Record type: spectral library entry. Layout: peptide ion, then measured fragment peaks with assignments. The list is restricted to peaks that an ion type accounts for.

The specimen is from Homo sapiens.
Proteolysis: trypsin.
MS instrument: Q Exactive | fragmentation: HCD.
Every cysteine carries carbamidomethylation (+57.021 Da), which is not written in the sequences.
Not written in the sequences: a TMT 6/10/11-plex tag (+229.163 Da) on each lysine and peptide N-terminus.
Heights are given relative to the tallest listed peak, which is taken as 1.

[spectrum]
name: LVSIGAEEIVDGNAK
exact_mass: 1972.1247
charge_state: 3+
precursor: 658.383
m/z|rel. int.|Ion
102.055|0.44|imm(E)
230.170|0.73|whole tag
315.259|0.06|a1
343.256|0.11|b1
376.276|1.00|y1
442.324|0.15|b2
447.314|0.24|y2
529.356|0.17|b3
561.355|0.10|y3
618.377|0.33|y4
624.427|0.06|b4-H2O
642.443|0.19|b4
699.461|0.35|b5
716.381|0.09|y5-NH3
733.404|0.39|y5
770.496|0.37|b6
832.470|0.25|y6
899.536|0.32|b7
1028.583|0.55|b8
Certainty: 99%

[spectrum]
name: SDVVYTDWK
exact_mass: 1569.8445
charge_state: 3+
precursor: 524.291
m/z|rel. int.|Ion
136.076|0.99|imm(Y)
159.092|0.36|imm(W)
189.087|0.04|int TD-CO
199.070|0.01|int TD-H2O
217.081|0.02|int TD
230.171|0.41|whole tag
237.123|0.05|int YT-CO
247.107|0.05|int YT-H2O
265.120|0.01|int YT
273.171|0.09|y2-NH3++
314.173|0.02|int DVV
317.201|0.02|b1
376.277|0.78|y1
432.230|0.96|b2
503.303|0.11|a3
531.299|1.00|b3
545.328|0.02|y2-NH3
562.357|0.56|y2
602.373|0.12|a4
630.367|0.71|b4
659.369|0.02|y3-H2O
677.381|0.19|y3
760.426|0.02|y4-H2O
765.432|0.04|a5
778.432|0.12|y4
793.430|0.08|b5
941.493|0.02|y5
1009.498|0.05|b7
Certainty: 99%